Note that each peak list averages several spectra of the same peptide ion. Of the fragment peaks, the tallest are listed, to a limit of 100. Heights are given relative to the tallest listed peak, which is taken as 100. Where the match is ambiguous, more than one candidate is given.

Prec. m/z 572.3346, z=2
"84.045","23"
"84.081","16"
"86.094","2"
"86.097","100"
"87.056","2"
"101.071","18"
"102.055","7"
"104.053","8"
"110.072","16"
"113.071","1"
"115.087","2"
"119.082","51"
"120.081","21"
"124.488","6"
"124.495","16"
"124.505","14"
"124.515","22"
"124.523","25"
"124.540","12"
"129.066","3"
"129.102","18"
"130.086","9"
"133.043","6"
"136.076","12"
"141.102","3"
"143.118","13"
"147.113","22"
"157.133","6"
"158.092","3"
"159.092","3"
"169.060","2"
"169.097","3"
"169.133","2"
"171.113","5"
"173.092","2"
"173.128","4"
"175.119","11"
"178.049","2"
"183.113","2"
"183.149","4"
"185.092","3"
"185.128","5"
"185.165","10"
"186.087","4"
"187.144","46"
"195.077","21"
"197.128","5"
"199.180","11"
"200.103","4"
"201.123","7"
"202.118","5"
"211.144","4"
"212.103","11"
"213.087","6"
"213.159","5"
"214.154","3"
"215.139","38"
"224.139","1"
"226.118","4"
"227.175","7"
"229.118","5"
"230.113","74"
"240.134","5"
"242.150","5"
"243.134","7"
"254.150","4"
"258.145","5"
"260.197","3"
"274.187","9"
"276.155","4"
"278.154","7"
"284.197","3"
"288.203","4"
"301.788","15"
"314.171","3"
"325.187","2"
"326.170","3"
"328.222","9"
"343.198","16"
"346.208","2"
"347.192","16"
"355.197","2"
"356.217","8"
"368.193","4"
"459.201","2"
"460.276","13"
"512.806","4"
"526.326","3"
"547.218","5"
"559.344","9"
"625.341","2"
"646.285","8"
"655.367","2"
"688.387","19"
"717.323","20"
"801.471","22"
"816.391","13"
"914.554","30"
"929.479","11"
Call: TQLID[Methyl]VIAEK
Posterior probability: 0.99
Other contenders: none
Modifications: methylation on D5
Calculated mass: 1142.6547 Da
Taxon: Escherichia coli
Annotated peaks:
86.097,imm. L/I
230.113,b2
914.554,y8
84.045,imm. E-H2O
147.113,y1
801.471,y7
688.387,y6
129.102,y1-H2O
101.071,imm. Q
347.192,y3
343.198,b3
84.081,imm. K-NH3
460.276,y4
212.103,b2-H2O
130.086,y1-NH3
559.344,y5
356.217,internal-LID[Methyl]
102.055,imm. E
213.087,b2-NH3
202.118,a2
258.145,y2-H2O
276.155,y2
512.806,y9-H2O++
314.171,internal-IAE
326.170,b3-NH3
284.197,internal-VIA
325.187,b3-H2O

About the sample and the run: The sample under study is from Escherichia coli. For these spectra the fragmentation method was HCD.